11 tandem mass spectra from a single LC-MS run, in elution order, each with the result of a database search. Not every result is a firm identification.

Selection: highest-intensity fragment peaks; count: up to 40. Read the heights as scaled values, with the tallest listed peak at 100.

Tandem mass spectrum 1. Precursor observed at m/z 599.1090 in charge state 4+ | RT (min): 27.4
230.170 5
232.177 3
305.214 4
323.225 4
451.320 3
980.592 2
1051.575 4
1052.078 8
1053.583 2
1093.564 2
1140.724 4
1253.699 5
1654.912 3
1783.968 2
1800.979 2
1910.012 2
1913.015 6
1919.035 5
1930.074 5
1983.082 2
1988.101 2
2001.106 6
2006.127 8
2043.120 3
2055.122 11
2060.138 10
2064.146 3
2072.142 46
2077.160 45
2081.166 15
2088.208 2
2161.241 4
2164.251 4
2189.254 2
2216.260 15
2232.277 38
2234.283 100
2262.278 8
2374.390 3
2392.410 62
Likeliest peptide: [TMTpro]-TENGK[TMTpro]DK[TMTpro]EQK[TMTpro]
Match confidence: toss-up
Labelled peaks: 305.214 (whole tag); 451.320 (y1); 1140.724 (y4); 1253.699 (b6)

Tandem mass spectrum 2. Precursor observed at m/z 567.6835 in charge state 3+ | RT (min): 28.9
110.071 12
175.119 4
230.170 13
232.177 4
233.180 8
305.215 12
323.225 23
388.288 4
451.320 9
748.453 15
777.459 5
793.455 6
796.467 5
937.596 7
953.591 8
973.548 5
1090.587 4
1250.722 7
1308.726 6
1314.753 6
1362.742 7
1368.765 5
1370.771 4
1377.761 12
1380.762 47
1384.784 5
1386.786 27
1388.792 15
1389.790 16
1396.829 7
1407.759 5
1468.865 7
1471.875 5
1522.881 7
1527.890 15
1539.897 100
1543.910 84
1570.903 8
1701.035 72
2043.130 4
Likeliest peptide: [TMTpro]-SK[TMTpro]EPAEK[TMTpro]
Match confidence: likely
Labelled peaks: 305.215 (whole tag); 451.320 (y1); 748.453 (y4); 953.591 (b3); 1250.722 (b6); 1701.035 (parent)

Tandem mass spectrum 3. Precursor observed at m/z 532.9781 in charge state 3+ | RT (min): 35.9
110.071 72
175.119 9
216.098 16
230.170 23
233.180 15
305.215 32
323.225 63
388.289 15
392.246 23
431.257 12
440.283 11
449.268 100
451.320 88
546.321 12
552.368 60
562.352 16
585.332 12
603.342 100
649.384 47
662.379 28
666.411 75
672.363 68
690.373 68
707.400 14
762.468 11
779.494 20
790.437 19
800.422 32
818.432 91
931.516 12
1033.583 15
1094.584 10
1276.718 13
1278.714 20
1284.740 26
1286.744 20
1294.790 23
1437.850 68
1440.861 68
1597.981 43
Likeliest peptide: [TMTpro]-SGPGSQLNTK[TMTpro]
Match confidence: near certain
PTMs: a TMTpro tag on the N-terminus and a TMTpro tag on K10
Mass error: -0.2 ppm
Explained intensity: 63%
Bonds covered: 9 of 9
From protein: Intersectin-1 (Itsn1, Q9WVE9)
Labelled peaks: 216.098 (internal SQ); 305.215 (whole tag); 392.246 (b1); 431.257 (b2-H2O); 449.268 (b2); 451.320 (y1); 546.321 (b3); 552.368 (y2); 585.332 (b4-H2O); 603.342 (b4); 649.384 (y3-NH3); 662.379 (a5); 666.411 (y3); 672.363 (b5-H2O); 690.373 (b5); 762.468 (y4-NH3); 779.494 (y4); 790.437 (a6); 800.422 (b6-H2O); 818.432 (b6); 931.516 (b7)

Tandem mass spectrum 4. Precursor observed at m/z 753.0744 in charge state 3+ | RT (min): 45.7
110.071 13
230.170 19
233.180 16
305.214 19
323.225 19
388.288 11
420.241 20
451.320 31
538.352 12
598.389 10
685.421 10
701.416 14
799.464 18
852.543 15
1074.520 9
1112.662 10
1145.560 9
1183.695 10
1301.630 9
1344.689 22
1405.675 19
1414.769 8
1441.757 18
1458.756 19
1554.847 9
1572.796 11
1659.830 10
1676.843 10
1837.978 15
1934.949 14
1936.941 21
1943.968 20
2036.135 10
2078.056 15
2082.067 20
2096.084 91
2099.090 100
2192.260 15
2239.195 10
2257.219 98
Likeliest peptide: [TMTpro]-DK[TMTpro]PYAC[Carbamidomethyl]DNSFK[TMTpro]
Match confidence: near certain
PTMs: a TMTpro tag on the N-terminus, a TMTpro tag on K2, carbamidomethylation on C6 and a TMTpro tag on K11
Mass error: -0.7 ppm
Explained intensity: 40%
Bonds covered: 8 of 10
From protein: Double PHD fingers 2 (Dpf2, A0ABK0LDI8)
Labelled peaks: 305.214 (whole tag); 420.241 (b1); 451.320 (y1); 598.389 (y2); 685.421 (y3); 799.464 (y4); 852.543 (b2); 1074.520 (y6); 1112.662 (b4); 1145.560 (y7); 1183.695 (b5); 1405.675 (y9); 1458.756 (b7); 1572.796 (b8); 1659.830 (b9); 1837.978 (y10); 2257.219 (parent)

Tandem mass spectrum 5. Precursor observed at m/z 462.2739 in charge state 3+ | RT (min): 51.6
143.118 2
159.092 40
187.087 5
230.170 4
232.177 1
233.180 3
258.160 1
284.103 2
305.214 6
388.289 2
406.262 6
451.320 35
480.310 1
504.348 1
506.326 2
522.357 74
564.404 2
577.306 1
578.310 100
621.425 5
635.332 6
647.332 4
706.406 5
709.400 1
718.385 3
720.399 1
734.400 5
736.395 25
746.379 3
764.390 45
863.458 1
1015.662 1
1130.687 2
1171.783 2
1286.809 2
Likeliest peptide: [TMTpro]-TGDWVAK[TMTpro]
Match confidence: very likely
PTMs: a TMTpro tag on the N-terminus and a TMTpro tag on K7
Mass error: -0.6 ppm
Explained intensity: 85%
Bonds covered: 5 of 6
From protein: Isoaspartyl peptidase/L-asparaginase (Asrgl1, Q8VI04)
Labelled peaks: 159.092 (imm(W)); 305.214 (whole tag); 406.262 (b1); 451.320 (y1); 504.348 (y2-H2O); 522.357 (y2); 578.310 (b3); 621.425 (y3); 736.395 (a4); 746.379 (b4-H2O); 764.390 (b4); 863.458 (b5)

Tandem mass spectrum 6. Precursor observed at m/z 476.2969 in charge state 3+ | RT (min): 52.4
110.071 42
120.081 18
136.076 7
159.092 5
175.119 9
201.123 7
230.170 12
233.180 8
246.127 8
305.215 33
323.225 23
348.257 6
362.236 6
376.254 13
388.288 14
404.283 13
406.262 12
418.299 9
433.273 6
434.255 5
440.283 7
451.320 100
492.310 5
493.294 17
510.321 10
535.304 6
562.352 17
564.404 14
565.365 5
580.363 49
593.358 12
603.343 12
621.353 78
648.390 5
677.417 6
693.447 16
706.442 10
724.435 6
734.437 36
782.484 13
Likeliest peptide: [TMTpro]-TSQLLEK[TMTpro]
Match confidence: near certain
PTMs: a TMTpro tag on the N-terminus and a TMTpro tag on K7
Mass error: +0.0 ppm
Explained intensity: 58%
Bonds covered: 6 of 6
Labelled peaks: 305.215 (whole tag); 406.262 (b1); 451.320 (y1); 493.294 (b2); 562.352 (y2-H2O); 580.363 (y2); 593.358 (a3); 603.343 (b3-H2O); 621.353 (b3); 693.447 (y3); 706.442 (a4); 734.437 (b4)

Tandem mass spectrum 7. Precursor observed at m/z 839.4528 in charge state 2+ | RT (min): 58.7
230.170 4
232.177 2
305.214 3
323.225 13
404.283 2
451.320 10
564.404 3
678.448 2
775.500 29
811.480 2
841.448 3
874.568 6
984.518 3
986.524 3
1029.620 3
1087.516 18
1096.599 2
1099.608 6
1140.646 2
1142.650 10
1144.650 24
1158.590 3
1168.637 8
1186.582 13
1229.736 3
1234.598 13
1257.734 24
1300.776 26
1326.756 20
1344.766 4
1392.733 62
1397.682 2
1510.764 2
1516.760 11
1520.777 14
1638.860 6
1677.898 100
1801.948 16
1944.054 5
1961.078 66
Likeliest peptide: [TMTpro]-EAGSAIEAEELVR
Match confidence: toss-up
Labelled peaks: 305.214 (whole tag); 1677.898 (parent)

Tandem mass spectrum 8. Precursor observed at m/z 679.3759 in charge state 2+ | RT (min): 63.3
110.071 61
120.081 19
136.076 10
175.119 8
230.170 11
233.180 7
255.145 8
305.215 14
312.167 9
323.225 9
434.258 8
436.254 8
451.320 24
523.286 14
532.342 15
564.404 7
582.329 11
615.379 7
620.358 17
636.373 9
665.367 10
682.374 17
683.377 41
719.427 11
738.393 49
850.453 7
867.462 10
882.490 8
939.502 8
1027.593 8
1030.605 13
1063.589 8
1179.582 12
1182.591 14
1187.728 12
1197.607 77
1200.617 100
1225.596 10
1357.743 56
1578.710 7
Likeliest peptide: [TMTpro]-TVDVYFGPR
Match confidence: near certain
PTMs: a TMTpro tag on the N-terminus
Mass error: +0.7 ppm
Explained intensity: 28%
Bonds covered: 4 of 8
Labelled peaks: 120.081 (imm(F)); 136.076 (imm(Y)); 175.119 (y1); 255.145 (y2-NH3); 305.215 (whole tag); 312.167 (y3-NH3); 620.358 (b3); 719.427 (b4); 738.393 (y6); 882.490 (b5); 1357.743 (parent)

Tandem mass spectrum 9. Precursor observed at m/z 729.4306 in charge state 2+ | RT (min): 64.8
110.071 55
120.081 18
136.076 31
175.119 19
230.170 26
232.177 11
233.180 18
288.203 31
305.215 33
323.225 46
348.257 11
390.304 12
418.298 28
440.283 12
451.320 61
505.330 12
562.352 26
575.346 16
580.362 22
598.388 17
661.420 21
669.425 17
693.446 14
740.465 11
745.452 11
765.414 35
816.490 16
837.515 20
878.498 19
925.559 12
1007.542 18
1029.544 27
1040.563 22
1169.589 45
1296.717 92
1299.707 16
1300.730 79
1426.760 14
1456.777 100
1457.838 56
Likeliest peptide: [TMTpro]-LSMEIEK[TMTpro]
Match confidence: near certain
PTMs: a TMTpro tag on the N-terminus and a TMTpro tag on K7
Mass error: +0.7 ppm
Explained intensity: 26%
Bonds covered: 5 of 6
From protein: Merlin (Nf2, Q63648)
Labelled peaks: 305.215 (whole tag); 390.304 (a1); 418.298 (b1); 451.320 (y1); 505.330 (b2); 562.352 (y2-H2O); 580.362 (y2); 693.446 (y3); 765.414 (b4); 878.498 (b5); 1007.542 (b6); 1040.563 (y6)

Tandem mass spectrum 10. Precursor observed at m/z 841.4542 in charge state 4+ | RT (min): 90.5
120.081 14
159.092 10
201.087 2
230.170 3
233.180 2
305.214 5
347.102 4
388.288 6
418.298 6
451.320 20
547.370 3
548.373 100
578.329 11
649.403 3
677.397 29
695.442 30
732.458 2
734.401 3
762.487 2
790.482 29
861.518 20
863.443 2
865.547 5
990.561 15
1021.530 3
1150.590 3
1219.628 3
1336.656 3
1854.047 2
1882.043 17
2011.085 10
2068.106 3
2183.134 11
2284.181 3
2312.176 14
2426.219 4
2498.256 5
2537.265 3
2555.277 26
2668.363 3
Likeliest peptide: [TMTpro]-LC[Carbamidomethyl]VIAEC[Carbamidomethyl]GELK[TMTpro]EGDEWGIFPK[TMTpro]
Match confidence: near certain
PTMs: a TMTpro tag on the N-terminus, carbamidomethylation on C2, carbamidomethylation on C7, a TMTpro tag on K11 and a TMTpro tag on K21
Mass error: +0.1 ppm
Explained intensity: 94%
Bonds covered: 18 of 20
Labelled peaks: 120.081 (imm(F)); 159.092 (imm(W)); 201.087 (internal AE); 305.214 (whole tag); 347.102 (internal EC[Carbamidomethyl]G); 418.298 (b1); 451.320 (y1); 548.373 (y2); 578.329 (b2); 649.403 (a3); 677.397 (b3); 695.442 (y3); 732.458 (internal GELK[TMTpro]); 734.401 (internal K[TMTpro]EGD); 762.487 (a4); 790.482 (b4); 861.518 (b5); 865.547 (y5); 990.561 (b6); 1150.590 (b7); 1336.656 (b9); 1854.047 (a11); 1882.043 (b11); 2011.085 (b12); 2068.106 (b13); 2183.134 (b14); 2284.181 (a15); 2312.176 (b15); 2498.256 (b16); 2537.265 (b17-H2O); 2555.277 (b17); 2668.363 (b18)

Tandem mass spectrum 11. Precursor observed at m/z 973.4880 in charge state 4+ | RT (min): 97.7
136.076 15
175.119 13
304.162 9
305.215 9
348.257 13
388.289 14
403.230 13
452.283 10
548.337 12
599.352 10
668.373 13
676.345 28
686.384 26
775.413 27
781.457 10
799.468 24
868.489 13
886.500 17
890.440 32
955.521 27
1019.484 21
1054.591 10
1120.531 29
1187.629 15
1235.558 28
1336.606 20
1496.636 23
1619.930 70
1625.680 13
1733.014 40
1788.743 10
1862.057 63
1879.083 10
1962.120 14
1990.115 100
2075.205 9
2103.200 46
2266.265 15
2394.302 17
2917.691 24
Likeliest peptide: [TMTpro]-FFSLSSVDK[TMTpro]LEQIYEC[Carbamidomethyl]TDTEDVC[Carbamidomethyl]IVER
Match confidence: near certain
PTMs: a TMTpro tag on the N-terminus, a TMTpro tag on K9, carbamidomethylation on C16 and carbamidomethylation on C23
Mass error: -0.6 ppm
Explained intensity: 91%
Bonds covered: 23 of 26
From protein: WD repeat domain phosphoinositide-interacting protein 2 (Wipi2, Q6AY57)
Labelled peaks: 136.076 (imm(Y)); 175.119 (y1); 304.162 (y2); 305.215 (whole tag); 403.230 (y3); 452.283 (b1); 548.337 (internal DK[TMTpro]); 599.352 (b2); 668.373 (b3-H2O); 676.345 (y5); 686.384 (b3); 775.413 (y6); 781.457 (b4-H2O); 799.468 (b4); 868.489 (b5-H2O); 886.500 (b5); 890.440 (y7); 955.521 (b6-H2O); 1019.484 (y8); 1054.591 (b7-H2O); 1120.531 (y9); 1187.629 (b8); 1235.558 (y10); 1336.606 (y11); 1496.636 (y12); 1619.930 (b9); 1625.680 (y13); 1733.014 (b10); 1788.743 (y14); 1862.057 (b11); 1962.120 (a12); 1990.115 (b12); 2075.205 (a13); 2103.200 (b13); 2266.265 (b14)

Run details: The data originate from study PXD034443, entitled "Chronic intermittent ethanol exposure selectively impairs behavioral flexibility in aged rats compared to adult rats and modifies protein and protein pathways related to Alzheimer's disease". Origin (species): Rattus norvegicus. Enzyme used for proteolysis: trypsin. MS instrument: Q Exactive HF.